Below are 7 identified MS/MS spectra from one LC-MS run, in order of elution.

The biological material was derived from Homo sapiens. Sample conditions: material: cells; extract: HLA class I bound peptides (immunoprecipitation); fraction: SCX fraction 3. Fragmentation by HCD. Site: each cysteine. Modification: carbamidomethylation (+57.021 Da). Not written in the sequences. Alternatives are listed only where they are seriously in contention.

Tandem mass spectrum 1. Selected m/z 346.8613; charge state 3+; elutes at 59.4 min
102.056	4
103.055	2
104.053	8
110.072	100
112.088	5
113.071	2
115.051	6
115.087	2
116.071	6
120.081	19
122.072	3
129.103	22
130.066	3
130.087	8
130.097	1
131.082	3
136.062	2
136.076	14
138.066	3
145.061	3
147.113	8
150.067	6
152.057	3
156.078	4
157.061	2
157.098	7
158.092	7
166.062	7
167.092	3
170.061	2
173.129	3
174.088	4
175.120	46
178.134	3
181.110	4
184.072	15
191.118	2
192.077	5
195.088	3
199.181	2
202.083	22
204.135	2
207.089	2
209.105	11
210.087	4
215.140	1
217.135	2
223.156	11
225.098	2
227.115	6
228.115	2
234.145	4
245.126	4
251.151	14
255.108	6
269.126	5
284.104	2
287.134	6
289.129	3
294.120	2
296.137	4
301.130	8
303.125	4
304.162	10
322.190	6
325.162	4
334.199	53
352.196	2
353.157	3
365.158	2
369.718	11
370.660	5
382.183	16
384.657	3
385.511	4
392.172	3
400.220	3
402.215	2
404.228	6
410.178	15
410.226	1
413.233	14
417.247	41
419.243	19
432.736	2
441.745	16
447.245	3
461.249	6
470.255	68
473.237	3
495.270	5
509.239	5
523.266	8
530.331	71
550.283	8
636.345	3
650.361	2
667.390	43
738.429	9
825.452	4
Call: VGGSAHLLER
ID confidence: confident
Chemical formula: C44H75N15O14
Mass error: +0.3 ppm
From protein: Formin-2 (FMN2, Q9NZ56)
Protein's organism: Homo sapiens
Observed mass: 1037.562 Da
Matched peaks:
175.120 y1
304.162 y2
417.247 y3
530.331 y4
667.390 y5
334.199 y5++
738.429 y6
369.718 y6++
413.233 y7++
441.745 y8++
470.255 y9++
157.098 b2
432.736 b9++
158.092 y1-NH3
287.134 y2-NH3
400.220 y3-NH3
650.361 y5-NH3
404.228 y7-H2O++
461.249 y9-H2O++
129.103 a2
115.051 internal GG
145.061 internal GS
181.110 internal AH-CO
184.072 internal GGS-H2O
202.083 internal GGS
209.105 internal AH
223.156 internal HL-CO
251.151 internal HL
296.137 internal SAH
322.190 internal AHL
353.157 internal GSAH
102.056 immonium E
110.072 immonium H
112.088 immonium R-NH3

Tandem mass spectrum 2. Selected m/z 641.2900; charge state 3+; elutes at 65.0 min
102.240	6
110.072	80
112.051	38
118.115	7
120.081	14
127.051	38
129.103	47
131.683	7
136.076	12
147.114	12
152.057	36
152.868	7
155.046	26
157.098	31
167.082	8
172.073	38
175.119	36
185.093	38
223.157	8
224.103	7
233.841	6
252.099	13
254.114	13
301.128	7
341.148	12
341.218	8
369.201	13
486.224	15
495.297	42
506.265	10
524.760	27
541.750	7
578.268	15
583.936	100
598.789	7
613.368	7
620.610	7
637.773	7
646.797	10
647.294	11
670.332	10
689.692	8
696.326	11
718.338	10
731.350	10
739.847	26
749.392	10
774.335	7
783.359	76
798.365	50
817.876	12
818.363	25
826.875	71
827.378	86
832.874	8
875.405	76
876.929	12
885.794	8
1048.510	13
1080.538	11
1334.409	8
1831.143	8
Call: GNPSSSVEDHIEYHGHR isolated at M+1
ID confidence: probable
Chemical formula: C80H117N27O29
From protein: Cell migration-inducing and hyaluronan-binding protein (CEMIP, Q8WUJ3)
Protein's organism: Homo sapiens
Observed mass: 1920.848 Da (M+1 peak)
Matched peaks:
175.119 y1
369.201 y3
506.265 y4
798.365 y6
1048.510 y8
524.760 y8++
646.797 y10++
696.326 y11++
739.847 y12++
783.359 y13++
826.875 y14++
875.405 y15++
583.936 y15+++
172.073 b2
817.876 y14-H2O++
818.363 y14-NH3++
155.046 b2-NH3
252.099 b3-NH3
157.098 internal PS-CO
167.082 internal PS-H2O
185.093 internal PS
301.128 internal YH
110.072 immonium H
136.076 immonium Y
647.294 y10++ isotope
827.378 y14++ isotope

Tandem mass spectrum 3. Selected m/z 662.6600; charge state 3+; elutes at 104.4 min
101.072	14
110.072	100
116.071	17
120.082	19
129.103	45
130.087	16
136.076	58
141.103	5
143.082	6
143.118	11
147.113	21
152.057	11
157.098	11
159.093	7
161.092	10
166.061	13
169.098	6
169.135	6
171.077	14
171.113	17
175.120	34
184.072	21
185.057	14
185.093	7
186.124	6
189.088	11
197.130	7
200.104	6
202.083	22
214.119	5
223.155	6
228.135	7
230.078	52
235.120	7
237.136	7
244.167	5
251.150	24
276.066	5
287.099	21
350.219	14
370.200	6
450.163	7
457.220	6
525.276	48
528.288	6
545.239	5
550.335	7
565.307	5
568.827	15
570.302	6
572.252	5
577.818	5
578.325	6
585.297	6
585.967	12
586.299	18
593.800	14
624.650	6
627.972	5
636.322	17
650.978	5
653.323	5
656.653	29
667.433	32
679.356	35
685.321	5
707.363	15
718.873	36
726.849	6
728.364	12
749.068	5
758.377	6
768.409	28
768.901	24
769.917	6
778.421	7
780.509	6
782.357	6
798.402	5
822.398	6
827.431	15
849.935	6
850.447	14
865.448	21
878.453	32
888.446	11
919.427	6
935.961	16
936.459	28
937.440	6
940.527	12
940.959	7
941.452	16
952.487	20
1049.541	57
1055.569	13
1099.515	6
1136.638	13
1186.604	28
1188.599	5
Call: NDGYVHIHPSSVNYQVR isolated at M+1
ID confidence: probable
Chemical formula: C87H129N27O27
From protein: Putative ATP-dependent RNA helicase DHX57 (DHX57, Q6P158)
Protein's organism: Homo sapiens
Observed mass: 1984.958 Da (M+1 peak)
Matched peaks:
175.120 y1
565.307 y4
679.356 y5
778.421 y6
865.448 y7
952.487 y8
1049.541 y9
525.276 y9++
1186.604 y10
593.800 y10++
718.873 y12++
768.409 y13++
849.935 y14++
878.453 y15++
585.967 y15+++
935.961 y16++
230.078 b2
287.099 b3
450.163 b4
585.297 y10-NH3++
782.357 b7-NH3
202.083 a2
656.653 precursor-NH3+++
157.098 internal PS-CO
185.093 internal PS
186.124 internal VN-CO
214.119 internal VN
223.155 internal HI-CO
228.135 internal QV
235.120 internal HP
237.136 internal VH
251.150 internal HI
350.219 internal VHI
457.220 internal GYVH
101.072 immonium Q
110.072 immonium H
136.076 immonium Y
586.299 y15+++ isotope
936.459 y16++ isotope

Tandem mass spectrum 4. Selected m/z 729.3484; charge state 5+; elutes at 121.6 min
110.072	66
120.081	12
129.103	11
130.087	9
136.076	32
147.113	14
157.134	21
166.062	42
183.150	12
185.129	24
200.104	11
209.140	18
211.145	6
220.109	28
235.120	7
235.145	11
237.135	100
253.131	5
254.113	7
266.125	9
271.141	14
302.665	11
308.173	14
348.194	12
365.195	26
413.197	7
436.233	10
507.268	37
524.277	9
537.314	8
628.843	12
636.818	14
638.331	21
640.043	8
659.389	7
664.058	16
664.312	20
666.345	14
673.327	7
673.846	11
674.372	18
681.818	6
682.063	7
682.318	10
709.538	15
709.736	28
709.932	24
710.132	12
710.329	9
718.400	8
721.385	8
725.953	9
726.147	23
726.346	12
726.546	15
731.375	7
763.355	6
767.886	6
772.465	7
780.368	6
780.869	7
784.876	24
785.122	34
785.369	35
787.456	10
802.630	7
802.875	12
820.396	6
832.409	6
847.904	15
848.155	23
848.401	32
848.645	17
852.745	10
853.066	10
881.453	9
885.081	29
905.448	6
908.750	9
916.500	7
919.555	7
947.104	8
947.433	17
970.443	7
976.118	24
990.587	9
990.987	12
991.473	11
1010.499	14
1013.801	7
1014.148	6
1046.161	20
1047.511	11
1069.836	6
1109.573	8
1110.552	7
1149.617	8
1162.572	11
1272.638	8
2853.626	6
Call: VHQAAPLSDAPHDDAHGNFQYDHEAFLGREVAK
ID confidence: confident
Chemical formula: C160H232N48O51
Mass error: +0.6 ppm
From protein: Reticulocalbin-3 (RCN3, Q96D15)
Protein's organism: Homo sapiens
Observed mass: 3641.706 Da
Matched peaks:
147.113 y1
659.389 y6
772.465 y7
990.587 y9
628.843 y11++
767.886 y13++
905.448 y15++
990.987 y17++
885.081 y23+++
908.750 y24+++
947.104 y25+++
976.118 y26+++
1013.801 y27+++
1046.161 y28+++
1069.836 y29+++
709.538 y32^5
237.135 b2
365.195 b3
436.233 b4
507.268 b5
302.665 b6++
763.355 b15++
129.103 y1-H2O
130.087 y1-NH3
209.140 a2
725.953 precursor-NH3^5
266.125 internal AHG
271.141 internal QAA
110.072 immonium H
120.081 immonium F
136.076 immonium Y
709.736 y32^5 isotope
709.932 y32^5 2nd isotope
710.132 y32^5 3rd isotope
726.147 precursor-NH3^5 isotope
726.346 precursor-NH3^5 2nd isotope
726.546 precursor-NH3^5 3rd isotope
947.433 y25+++ isotope

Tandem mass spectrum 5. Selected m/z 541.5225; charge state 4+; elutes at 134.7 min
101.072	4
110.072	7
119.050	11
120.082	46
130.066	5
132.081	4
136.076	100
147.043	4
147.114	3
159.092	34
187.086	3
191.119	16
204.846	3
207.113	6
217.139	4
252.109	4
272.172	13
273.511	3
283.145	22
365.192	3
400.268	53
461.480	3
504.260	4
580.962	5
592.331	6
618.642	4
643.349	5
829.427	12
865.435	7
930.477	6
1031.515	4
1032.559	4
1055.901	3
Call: YFLNHIDQTTTWQDPRK
ID confidence: probable
Chemical formula: C98H143N27O29
Mass error: +3.0 ppm
From protein: Transcriptional coactivator YAP1 (YAP1, P46937)
Protein's organism: Homo sapiens
Observed mass: 2162.061 Da
Matched peaks:
147.114 y1
400.268 y3
643.349 y5
829.427 y6
930.477 y7
1031.515 y8
283.145 a2
252.109 internal NH
365.192 internal LNH
101.072 immonium Q
110.072 immonium H
120.082 immonium F
136.076 immonium Y
159.092 immonium W

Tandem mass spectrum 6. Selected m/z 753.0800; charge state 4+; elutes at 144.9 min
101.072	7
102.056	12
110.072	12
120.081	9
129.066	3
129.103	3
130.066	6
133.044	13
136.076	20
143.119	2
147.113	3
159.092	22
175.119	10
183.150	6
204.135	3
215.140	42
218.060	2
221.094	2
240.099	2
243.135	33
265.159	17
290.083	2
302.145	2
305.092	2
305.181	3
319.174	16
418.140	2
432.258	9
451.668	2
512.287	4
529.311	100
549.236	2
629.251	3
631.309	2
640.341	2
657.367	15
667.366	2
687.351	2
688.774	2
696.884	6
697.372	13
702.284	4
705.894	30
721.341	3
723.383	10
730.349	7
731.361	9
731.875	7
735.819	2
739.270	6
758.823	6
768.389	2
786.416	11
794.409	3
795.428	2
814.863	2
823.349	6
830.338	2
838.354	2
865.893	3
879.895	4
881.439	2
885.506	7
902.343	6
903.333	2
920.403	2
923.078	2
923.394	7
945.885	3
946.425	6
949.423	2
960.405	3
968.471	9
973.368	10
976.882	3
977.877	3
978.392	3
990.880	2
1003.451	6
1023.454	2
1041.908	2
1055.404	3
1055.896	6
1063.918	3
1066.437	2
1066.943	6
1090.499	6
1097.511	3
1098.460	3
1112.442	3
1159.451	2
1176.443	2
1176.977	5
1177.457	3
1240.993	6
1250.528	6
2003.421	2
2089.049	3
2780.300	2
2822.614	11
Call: LEYGGQTWHEHCFLCSGCEQPLGSR isolated at M+1
ID confidence: probable
Chemical formula: C128H186N38O41S3
From protein: Four and a half LIM domains protein 3 (FHL3, Q13643)
Protein's organism: Homo sapiens
Observed mass: 3008.291 Da (M+1 peak)
Matched peaks:
175.119 y1
319.174 y3
432.258 y4
529.311 y5
265.159 y5++
657.367 y6
786.416 y7
1090.499 y10
1250.528 y11
243.135 b2
823.349 b13++
549.236 b13+++
879.895 b14++
302.145 y3-NH3
512.287 y5-NH3
640.341 y6-NH3
960.405 y16-NH3++
215.140 a2
218.060 internal GC
221.094 internal YG
290.083 internal CE
305.092 internal CSG
418.140 internal CEQ
101.072 immonium Q
102.056 immonium E
110.072 immonium H
120.081 immonium F
133.044 immonium C(cam)
136.076 immonium Y
159.092 immonium W

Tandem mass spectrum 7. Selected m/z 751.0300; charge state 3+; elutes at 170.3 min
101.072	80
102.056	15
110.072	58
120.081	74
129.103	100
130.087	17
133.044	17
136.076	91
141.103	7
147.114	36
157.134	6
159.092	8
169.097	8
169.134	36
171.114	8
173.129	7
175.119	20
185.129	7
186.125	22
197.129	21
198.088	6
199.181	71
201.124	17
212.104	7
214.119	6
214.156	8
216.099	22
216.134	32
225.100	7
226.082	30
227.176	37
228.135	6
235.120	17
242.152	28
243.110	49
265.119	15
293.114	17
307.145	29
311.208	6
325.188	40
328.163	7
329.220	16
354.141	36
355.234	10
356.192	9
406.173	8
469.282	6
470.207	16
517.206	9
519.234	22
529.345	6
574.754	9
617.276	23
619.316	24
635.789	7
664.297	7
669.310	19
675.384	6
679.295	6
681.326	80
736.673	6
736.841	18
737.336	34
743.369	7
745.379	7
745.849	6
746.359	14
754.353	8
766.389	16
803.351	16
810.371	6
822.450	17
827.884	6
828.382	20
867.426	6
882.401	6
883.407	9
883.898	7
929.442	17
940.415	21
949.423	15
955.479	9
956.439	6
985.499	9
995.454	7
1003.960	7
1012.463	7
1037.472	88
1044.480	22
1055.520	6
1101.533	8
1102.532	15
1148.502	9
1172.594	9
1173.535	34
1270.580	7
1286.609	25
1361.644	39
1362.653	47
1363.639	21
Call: LLQNQYEPVQPHWFYCK isolated at M+1
ID confidence: probable
Chemical formula: C106H148N26O27S
From protein: SEC23-interacting protein (SEC23IP, Q9Y6Y8)
Protein's organism: Homo sapiens
Observed mass: 2250.068 Da (M+1 peak)
Matched peaks:
147.114 y1
307.145 y2
470.207 y3
617.276 y4
803.351 y5
940.415 y6
1037.472 y7
519.234 y7++
1361.644 y10
681.326 y10++
745.849 y11++
1012.463 y15++
227.176 b2
355.234 b3
469.282 b4
129.103 y1-H2O
130.087 y1-NH3
1148.502 y8-NH3
574.754 y8-NH3++
736.841 y11-H2O++
737.336 y11-NH3++
882.401 y13-H2O++
1003.960 y15-NH3++
743.369 b6-NH3
199.181 a2
169.134 internal PV-CO
197.129 internal PV
214.156 internal LQ-CO
228.135 internal VQ
235.120 internal PH
242.152 internal LQ
243.110 internal QN
265.119 internal YE-CO
293.114 internal YE
325.188 internal PVQ
356.192 internal LQN
406.173 internal NQY
745.379 internal PVQPHW
101.072 immonium Q
102.056 immonium E
110.072 immonium H
120.081 immonium F
133.044 immonium C(cam)
136.076 immonium Y
159.092 immonium W
1362.653 y10 isotope